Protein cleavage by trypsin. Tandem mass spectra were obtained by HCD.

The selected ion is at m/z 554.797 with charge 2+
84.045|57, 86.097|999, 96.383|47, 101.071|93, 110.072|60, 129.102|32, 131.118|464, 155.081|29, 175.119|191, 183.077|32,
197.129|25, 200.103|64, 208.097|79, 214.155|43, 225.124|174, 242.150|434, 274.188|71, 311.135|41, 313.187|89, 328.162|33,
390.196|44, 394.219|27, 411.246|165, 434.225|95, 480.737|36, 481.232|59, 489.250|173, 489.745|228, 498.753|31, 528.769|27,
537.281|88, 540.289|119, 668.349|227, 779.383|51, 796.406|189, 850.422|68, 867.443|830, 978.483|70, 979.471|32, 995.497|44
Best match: LQAQQEHVR
Certainty: confident
Mods: none | Elemental formula: C46H77N17O15 | Bonds covered: 8 of 8 | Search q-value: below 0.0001 | Order not shown by the fragments: none
Peak identities: 84.045 = Imm-E-H2O, 86.097 = Imm-L/I, 101.071 = Imm-Q, 110.072 = Imm-H, 175.119 = y1, 200.103 = int QA, 214.155 = a2, 225.124 = b2-NH3, 242.150 = b2, 274.188 = y2, 313.187 = b3, 328.162 = int QAQ, 390.196 = y6-NH3++, 394.219 = y3-NH3, 411.246 = y3, 434.225 = y7++, 489.250 = y8-H2O++, 489.745 = y8-NH3++, 540.289 = y4, 668.349 = y5, 779.383 = y6-NH3, 796.406 = y6, 850.422 = y7-NH3, 867.443 = y7, 978.483 = y8-NH3, 995.497 = y8